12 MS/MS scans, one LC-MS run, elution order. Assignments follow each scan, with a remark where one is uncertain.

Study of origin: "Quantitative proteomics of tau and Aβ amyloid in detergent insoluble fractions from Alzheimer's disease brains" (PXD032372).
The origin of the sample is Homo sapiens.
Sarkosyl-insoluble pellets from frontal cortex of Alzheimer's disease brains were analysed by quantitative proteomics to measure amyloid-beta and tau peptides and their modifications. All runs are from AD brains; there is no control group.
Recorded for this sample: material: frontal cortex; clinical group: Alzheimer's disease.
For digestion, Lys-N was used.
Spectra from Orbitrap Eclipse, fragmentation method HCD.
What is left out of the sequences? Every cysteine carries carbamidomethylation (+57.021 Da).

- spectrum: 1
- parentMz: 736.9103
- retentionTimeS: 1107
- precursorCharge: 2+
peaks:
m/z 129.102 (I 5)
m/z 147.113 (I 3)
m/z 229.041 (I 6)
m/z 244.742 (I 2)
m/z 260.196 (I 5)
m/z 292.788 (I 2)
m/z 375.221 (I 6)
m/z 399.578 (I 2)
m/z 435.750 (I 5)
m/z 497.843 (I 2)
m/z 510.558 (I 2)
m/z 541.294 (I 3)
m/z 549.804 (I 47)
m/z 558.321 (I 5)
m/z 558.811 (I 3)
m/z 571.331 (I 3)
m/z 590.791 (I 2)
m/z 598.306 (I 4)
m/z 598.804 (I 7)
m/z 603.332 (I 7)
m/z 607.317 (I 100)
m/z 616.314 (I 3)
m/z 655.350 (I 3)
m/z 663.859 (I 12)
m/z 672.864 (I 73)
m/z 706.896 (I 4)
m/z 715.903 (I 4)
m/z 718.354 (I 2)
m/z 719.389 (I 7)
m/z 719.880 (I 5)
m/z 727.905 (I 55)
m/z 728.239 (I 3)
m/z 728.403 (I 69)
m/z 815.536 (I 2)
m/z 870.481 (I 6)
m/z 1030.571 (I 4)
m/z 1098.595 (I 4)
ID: KGKERRDLDDLK
Estimated confidence: 0.99
Bond coverage: 7 of 11
Residues the ladder does not order: G2-E4, L8-D9
Labelled peaks:
129.102: y1-H2O
147.113: y1
260.196: y2
375.221: y3
435.750: b7^2+
541.294: b9-NH3^2+
549.804: b9^2+
598.306: b10-H2O^2+
598.804: b10-NH3^2+
603.332: y5
607.317: b10^2+
655.350: b11-NH3^2+
663.859: b11^2+
672.864: y11^2+
718.354: y6
727.905: prec-H2O^2+
728.403: prec-NH3^2+
870.481: b7
1030.571: y8
1098.595: b9

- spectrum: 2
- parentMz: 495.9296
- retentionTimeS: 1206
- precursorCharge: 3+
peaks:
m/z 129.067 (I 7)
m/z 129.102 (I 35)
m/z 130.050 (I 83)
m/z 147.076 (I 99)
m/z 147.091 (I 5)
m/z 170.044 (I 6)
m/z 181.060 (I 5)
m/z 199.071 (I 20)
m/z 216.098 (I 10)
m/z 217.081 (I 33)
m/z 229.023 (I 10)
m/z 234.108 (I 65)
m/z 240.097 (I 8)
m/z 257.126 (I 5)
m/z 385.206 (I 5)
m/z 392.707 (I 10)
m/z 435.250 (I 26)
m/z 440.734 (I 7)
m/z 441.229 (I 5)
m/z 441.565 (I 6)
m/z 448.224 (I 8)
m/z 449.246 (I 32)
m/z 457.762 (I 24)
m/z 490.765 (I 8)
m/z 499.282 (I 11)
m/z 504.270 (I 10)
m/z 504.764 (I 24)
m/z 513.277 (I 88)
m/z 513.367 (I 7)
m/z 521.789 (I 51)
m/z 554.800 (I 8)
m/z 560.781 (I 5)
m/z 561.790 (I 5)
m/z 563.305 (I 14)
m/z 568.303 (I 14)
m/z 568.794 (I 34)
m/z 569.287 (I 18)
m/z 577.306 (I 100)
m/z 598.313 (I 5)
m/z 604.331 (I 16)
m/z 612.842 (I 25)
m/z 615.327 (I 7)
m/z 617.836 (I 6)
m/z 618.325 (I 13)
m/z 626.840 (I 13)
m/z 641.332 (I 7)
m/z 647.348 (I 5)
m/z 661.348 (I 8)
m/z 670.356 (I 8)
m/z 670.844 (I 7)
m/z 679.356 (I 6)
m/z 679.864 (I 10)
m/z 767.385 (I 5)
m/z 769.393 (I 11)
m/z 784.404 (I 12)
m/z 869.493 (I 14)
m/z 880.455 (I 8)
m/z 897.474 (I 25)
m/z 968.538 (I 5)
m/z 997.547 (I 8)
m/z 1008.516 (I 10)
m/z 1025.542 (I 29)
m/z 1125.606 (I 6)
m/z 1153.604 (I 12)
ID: KQQRENIQQVSQ
Estimated confidence: 0.99
Bond coverage: 7 of 11
Residues the ladder does not order: K1-E5
Labelled peaks:
129.067: y1-H2O
130.050: y1-NH3
147.076: y1
216.098: y2-H2O
217.081: y2-NH3
234.108: y2
257.126: internal QQ
392.707: b6^2+
440.734: b7-NH3^2+
449.246: b7^2+
504.270: b8-H2O^2+
504.764: b8-NH3^2+
513.277: b8^2+
568.303: b9-H2O^2+
568.794: b9-NH3^2+
577.306: b9^2+
617.836: b10-H2O^2+
618.325: b10-NH3^2+
626.840: b10^2+
661.348: b11-H2O^2+
670.356: b5
767.385: b6-NH3
784.404: b6
880.455: b7-NH3
997.547: a8
1008.516: b8-NH3
1025.542: b8
1125.606: a9
1153.604: b9

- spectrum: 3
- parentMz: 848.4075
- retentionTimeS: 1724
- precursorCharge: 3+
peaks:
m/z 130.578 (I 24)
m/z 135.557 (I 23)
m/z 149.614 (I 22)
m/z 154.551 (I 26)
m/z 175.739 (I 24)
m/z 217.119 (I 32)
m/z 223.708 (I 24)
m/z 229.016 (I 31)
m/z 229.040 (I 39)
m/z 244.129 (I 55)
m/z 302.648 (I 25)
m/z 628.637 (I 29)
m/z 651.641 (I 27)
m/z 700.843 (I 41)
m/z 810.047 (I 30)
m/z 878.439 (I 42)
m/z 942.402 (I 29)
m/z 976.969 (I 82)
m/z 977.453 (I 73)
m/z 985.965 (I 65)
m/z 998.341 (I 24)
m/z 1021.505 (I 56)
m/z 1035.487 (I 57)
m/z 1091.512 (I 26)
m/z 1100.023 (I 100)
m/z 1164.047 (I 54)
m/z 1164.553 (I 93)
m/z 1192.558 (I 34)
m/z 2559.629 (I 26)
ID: KRANRTEENVSDGSPNAGSVEQTP
Estimated confidence: 0.90
Bond coverage: 5 of 23
Residues the ladder does not order: K1-D12, G13-S19, T23-P24
Labelled peaks:
217.119: y2
244.129: internal GSV
700.843: b12^2+
976.969: b19-H2O^2+
977.453: b19-NH3^2+
985.965: b19^2+
1035.487: b20^2+
1091.512: b21-NH3^2+
1100.023: b21^2+
1164.047: b22^2+
1164.553: b22^2+ isotope

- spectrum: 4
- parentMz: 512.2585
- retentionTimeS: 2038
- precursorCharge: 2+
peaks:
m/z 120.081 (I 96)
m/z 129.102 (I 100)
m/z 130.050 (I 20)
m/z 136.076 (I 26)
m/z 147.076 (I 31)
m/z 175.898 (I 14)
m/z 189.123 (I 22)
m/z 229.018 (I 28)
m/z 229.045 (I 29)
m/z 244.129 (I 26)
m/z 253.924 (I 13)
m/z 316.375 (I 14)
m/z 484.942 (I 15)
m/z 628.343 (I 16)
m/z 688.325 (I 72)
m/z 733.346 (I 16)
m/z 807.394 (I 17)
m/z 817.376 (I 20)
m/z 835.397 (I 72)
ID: KTAGNSEFLG
Estimated confidence: 0.60
Other candidates: other, 0.40
Labelled peaks:
120.081: F immonium
189.123: y2
688.325: b7
807.394: a8
817.376: b8-H2O
835.397: b8

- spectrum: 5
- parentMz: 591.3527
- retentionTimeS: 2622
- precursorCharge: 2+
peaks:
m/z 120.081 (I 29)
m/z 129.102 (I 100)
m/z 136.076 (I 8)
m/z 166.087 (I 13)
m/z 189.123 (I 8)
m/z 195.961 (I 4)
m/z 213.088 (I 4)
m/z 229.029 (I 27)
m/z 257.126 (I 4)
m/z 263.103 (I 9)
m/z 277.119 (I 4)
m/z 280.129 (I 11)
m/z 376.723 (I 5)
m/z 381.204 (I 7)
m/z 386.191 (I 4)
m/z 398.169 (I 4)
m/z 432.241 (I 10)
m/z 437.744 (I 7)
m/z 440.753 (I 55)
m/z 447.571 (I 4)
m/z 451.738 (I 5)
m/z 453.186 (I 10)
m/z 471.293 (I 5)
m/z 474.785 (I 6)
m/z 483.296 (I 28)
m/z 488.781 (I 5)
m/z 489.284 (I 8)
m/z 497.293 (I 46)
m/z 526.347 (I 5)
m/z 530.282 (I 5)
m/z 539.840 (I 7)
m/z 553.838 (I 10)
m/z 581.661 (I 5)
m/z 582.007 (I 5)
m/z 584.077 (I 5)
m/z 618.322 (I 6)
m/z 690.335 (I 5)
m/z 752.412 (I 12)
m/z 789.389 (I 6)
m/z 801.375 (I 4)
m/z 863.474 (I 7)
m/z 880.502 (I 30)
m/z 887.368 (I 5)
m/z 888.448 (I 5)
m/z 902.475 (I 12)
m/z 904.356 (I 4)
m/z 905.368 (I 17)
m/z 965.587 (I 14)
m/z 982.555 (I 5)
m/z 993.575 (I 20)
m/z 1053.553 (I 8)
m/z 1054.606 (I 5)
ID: KAGRIPEQILG
Estimated confidence: 0.99
Bond coverage: 6 of 10
Residues the ladder does not order: K1-A2, G3-I5, P6-E7
Labelled peaks:
189.123: y2
376.723: b7^2+
432.241: b8-NH3^2+
440.753: b8^2+
488.781: b9-NH3^2+
497.293: b9^2+
526.347: b5
553.838: b10^2+
752.412: y7-NH3
863.474: b8-NH3
880.502: b8
965.587: a9
982.555: y9
993.575: b9

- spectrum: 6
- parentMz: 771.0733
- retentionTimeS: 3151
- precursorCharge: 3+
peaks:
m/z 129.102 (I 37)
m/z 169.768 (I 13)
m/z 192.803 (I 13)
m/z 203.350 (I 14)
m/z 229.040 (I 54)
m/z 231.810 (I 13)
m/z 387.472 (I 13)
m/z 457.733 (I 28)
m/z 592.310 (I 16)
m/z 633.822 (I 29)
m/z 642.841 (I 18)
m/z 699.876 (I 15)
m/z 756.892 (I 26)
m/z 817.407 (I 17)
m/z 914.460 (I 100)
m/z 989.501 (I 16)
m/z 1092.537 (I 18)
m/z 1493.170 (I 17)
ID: KGQPREPQVYTLPPSRDELT
Estimated confidence: 0.60
Other candidates: other, 0.40
Labelled peaks:
457.733: y8^2+
592.310: b10^2+
642.841: b11^2+
817.407: y7
914.460: y8

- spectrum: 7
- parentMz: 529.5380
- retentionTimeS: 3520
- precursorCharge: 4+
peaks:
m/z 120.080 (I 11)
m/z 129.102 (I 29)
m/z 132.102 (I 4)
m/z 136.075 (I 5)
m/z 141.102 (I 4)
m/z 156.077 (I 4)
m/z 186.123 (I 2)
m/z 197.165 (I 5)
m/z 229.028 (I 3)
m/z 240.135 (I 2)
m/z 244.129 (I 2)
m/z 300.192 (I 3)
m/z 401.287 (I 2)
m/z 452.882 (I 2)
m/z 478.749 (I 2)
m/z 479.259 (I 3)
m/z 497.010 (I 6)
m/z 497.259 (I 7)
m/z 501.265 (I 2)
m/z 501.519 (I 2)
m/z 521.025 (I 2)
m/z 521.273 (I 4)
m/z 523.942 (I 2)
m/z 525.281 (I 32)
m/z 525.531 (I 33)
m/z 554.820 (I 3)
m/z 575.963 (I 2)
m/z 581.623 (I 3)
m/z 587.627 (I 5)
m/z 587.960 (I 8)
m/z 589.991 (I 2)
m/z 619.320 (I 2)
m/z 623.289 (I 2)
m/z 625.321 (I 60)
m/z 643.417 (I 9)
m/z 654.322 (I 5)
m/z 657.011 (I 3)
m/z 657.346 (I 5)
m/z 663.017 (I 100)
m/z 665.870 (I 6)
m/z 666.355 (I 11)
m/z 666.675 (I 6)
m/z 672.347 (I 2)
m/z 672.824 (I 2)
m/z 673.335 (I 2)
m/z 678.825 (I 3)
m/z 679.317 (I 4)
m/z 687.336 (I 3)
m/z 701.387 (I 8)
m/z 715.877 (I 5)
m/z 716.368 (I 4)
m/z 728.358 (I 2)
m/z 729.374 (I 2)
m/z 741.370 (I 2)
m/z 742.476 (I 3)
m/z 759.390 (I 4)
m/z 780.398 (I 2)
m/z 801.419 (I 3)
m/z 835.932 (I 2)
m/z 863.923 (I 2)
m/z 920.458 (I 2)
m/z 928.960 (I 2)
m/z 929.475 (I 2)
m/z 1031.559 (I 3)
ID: KLSAREQRDCEVIERLI
Estimated confidence: 0.99
Bond coverage: 9 of 16
Residues the ladder does not order: S3-R5, Q7-D9, C10-E11, I13-E14, R15-L16
Labelled peaks:
132.102: y1
186.123: b5^3+
401.287: y3
525.281: prec-NH3^4+
525.531: prec-NH3^4+ isotope
625.321: y15^3+
643.417: y5
663.017: y16^3+
678.825: b11-NH3^2+
687.336: b11^2+
715.877: y11^2+
728.358: b12-NH3^2+
742.476: y6
780.398: y12^2+
928.960: y15-NH3^2+
1031.559: y8

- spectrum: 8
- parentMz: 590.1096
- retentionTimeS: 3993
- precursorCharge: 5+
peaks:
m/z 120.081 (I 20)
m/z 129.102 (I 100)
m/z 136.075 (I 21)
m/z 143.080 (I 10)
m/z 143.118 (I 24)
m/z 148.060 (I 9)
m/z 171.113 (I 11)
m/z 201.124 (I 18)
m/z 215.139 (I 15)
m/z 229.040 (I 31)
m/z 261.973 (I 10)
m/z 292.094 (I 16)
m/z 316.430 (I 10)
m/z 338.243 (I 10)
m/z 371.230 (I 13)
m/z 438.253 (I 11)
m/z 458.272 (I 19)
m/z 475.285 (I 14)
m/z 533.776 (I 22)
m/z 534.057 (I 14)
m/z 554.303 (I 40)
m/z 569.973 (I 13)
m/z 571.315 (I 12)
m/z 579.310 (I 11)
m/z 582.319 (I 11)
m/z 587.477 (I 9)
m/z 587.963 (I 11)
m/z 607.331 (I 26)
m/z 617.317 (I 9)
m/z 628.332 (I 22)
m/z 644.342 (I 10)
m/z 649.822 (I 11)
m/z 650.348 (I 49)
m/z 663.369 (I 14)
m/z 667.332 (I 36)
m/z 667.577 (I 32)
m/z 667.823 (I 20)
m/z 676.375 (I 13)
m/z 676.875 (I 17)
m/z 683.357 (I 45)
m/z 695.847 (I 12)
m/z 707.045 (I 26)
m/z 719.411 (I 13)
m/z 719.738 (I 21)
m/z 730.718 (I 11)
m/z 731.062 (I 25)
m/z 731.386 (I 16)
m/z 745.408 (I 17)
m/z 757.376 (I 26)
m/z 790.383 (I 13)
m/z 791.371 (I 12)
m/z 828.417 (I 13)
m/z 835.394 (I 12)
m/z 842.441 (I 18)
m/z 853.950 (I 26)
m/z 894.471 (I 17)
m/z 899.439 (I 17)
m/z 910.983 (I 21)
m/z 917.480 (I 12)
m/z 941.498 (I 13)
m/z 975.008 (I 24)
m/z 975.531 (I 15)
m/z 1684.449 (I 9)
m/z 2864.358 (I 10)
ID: KEIEQEAAVELSQLRDPQHDLDRVK
Estimated confidence: 0.90
Bond coverage: 10 of 24
Residues the ladder does not order: K1-I3, E4-Q5, S12-D16, P17-H19, D20-K25
Labelled peaks:
129.102: y1-H2O
371.230: b3
554.303: y9^2+
607.331: y15^3+
628.332: b5
650.348: y16^3+
683.357: y17^3+
707.045: y18^3+
730.718: y19^3+
745.408: y6
757.376: b6
828.417: b7
853.950: y14^2+
899.439: b8
975.008: y16^2+

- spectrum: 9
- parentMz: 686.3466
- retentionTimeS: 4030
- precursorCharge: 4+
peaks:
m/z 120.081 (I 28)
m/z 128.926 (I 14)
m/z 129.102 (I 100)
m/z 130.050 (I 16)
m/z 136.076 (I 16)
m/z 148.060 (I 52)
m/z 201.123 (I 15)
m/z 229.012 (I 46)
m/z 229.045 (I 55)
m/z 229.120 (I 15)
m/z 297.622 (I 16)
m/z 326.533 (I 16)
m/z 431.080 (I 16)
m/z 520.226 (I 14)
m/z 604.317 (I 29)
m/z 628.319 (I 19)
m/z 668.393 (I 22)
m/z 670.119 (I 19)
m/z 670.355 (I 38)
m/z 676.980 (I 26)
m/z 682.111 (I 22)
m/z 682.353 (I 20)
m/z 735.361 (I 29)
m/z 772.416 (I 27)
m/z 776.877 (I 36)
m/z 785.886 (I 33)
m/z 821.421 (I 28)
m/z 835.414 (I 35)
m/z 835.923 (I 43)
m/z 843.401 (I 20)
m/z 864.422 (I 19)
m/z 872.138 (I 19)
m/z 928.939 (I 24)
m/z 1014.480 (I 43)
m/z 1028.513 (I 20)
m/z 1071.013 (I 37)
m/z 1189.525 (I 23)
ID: KTGTVKSVHCQAGDTVGEGDLLVELE
Estimated confidence: 0.60
Other candidates: other, 0.40
Labelled peaks:
130.050: y1-H2O
148.060: y1
735.361: b14^2+
776.877: b15-H2O^2+
785.886: b15^2+
835.414: b16^2+
835.923: b16^2+ isotope
1014.480: b20^2+
1071.013: b21^2+

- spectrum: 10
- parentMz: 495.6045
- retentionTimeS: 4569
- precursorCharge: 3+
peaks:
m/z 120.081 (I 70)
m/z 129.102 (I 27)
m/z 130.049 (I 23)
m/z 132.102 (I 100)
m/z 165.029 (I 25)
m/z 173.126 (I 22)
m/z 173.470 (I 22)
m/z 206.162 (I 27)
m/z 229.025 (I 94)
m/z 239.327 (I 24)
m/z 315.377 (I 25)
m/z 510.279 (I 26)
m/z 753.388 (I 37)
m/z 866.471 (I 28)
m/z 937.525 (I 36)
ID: KKYDAFLASESLI
Estimated confidence: 0.90
Bond coverage: 5 of 12
Residues the ladder does not order: Y3-F6, S9-L12
Labelled peaks:
120.081: F immonium
129.102: b2^2+
132.102: y1
753.388: b6
866.471: b7
937.525: b8

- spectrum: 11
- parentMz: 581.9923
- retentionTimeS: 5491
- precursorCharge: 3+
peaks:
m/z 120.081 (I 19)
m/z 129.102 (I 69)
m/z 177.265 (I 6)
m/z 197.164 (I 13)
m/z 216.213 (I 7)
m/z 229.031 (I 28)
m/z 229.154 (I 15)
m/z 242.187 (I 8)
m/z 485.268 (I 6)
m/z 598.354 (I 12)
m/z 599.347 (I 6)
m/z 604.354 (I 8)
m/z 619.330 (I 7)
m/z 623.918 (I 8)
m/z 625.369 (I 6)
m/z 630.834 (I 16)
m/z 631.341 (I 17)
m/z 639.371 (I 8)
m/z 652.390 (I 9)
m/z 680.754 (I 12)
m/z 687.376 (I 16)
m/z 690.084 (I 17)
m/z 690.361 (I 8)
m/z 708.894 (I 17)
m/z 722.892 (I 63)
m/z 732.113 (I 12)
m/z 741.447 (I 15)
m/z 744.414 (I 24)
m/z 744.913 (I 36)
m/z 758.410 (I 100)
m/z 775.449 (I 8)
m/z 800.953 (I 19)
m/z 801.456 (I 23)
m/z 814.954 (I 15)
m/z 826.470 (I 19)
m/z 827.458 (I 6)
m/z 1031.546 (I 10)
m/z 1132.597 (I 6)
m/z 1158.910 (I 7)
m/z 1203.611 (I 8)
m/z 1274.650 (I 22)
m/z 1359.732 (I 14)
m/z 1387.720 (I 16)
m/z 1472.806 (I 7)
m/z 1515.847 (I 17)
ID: KLGGEILDYRDLAALP
Estimated confidence: 0.99
Bond coverage: 10 of 15
Residues the ladder does not order: K1-L2, G3-E5, L7-D8, Y9-R10
Labelled peaks:
229.154: y2
242.187: b2
485.268: b5
598.354: b6
599.347: y6
630.834: b11^2+
631.341: b11^2+ isotope
687.376: b12^2+
722.892: b13^2+
758.410: b14^2+
814.954: b15^2+
826.470: b8
1515.847: b14

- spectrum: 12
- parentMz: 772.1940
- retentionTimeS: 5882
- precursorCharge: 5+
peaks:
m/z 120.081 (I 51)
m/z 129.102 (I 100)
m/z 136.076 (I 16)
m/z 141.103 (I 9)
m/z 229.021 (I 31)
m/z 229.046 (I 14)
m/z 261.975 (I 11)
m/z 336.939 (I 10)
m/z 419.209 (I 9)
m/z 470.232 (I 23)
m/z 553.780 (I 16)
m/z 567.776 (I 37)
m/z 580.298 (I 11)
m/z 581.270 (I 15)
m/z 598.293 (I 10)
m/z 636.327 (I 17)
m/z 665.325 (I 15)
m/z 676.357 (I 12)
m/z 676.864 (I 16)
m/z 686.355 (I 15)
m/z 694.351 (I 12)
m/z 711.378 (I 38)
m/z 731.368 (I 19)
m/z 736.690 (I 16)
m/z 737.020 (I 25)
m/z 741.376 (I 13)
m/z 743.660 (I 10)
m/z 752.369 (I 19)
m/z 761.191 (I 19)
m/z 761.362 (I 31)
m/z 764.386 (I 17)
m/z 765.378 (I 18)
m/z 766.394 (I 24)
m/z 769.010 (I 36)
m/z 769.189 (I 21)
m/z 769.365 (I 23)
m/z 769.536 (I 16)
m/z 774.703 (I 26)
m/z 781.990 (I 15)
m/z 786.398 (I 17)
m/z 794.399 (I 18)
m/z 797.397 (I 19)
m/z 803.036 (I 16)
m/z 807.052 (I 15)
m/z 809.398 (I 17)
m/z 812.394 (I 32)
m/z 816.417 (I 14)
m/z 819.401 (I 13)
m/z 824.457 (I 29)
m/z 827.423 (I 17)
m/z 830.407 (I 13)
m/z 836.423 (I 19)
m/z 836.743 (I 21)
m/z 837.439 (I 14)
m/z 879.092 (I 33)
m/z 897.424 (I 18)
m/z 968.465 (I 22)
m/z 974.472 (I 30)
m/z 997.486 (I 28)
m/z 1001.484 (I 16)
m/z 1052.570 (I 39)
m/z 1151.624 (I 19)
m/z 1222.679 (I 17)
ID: KFRPSDEHHPEVKADGYVDNLAEAVDLLLQHADK
Estimated confidence: 0.90
Bond coverage: 15 of 33
Residues the ladder does not order: K1-H8, P10-K13, A14-Y17, V18-D19, D26-L27, H31-K34
Labelled peaks:
120.081: F immonium
129.102: y1-H2O
136.076: Y immonium
470.232: y4
567.776: b9^2+
581.270: y5-NH3
598.293: y5
665.325: b17^3+
676.357: y12^2+
676.864: y12^2+ isotope
694.351: y6-NH3
711.378: y6
736.690: b19^3+
737.020: b19^3+ isotope
774.703: b20^3+
794.399: b13^2+
812.394: b21^3+
824.457: y7
879.092: b23^3+
997.486: b8
1052.570: y9
1151.624: y10
1222.679: y11